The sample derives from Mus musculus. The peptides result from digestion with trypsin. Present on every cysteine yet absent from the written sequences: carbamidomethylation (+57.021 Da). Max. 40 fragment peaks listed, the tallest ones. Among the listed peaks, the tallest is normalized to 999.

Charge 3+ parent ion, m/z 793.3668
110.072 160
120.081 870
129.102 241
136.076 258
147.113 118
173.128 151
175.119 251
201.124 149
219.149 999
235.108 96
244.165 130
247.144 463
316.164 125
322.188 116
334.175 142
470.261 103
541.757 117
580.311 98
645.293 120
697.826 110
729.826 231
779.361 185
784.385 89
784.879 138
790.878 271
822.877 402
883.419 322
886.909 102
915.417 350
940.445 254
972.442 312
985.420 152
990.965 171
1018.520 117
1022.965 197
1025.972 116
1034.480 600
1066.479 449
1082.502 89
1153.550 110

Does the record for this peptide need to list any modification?
Yes, the following: oxidation on M17.

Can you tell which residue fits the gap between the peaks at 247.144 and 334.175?
The spacing of 87.031 matches serine (S), whose residue mass is 87.032.

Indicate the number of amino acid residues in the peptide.
A total of 20 residues.

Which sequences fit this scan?
VFSTNGQSVNFDTIREM(+15.99)CTR (prob. 99%)

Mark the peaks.
120.081 F immonium, 175.119 y1, 219.149 a2, 235.108 internal-FS, 247.144 b2, 316.164 b3-H2O, 334.175 b3, 541.757 y8 2+, 697.826 y11-CH4SO 2+, 729.826 y11 2+, 779.361 y12 2+, 790.878 y13-CH4SO 2+, 822.877 y13 2+, 883.419 y15-CH4SO 2+, 886.909 y14 2+, 915.417 y15 2+, 940.445 y16-CH4SO 2+, 972.442 y16 2+, 990.965 y17-CH4SO 2+, 1022.965 y17 2+, 1034.480 y18-CH4SO 2+, 1066.479 y18 2+, 1082.502 y8

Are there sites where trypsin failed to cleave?
Cleavage was missed after R15, for a total of 1.

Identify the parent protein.
Pulmonary surfactant-associated protein A (Sftpa1, P35242), residues 138 to 157.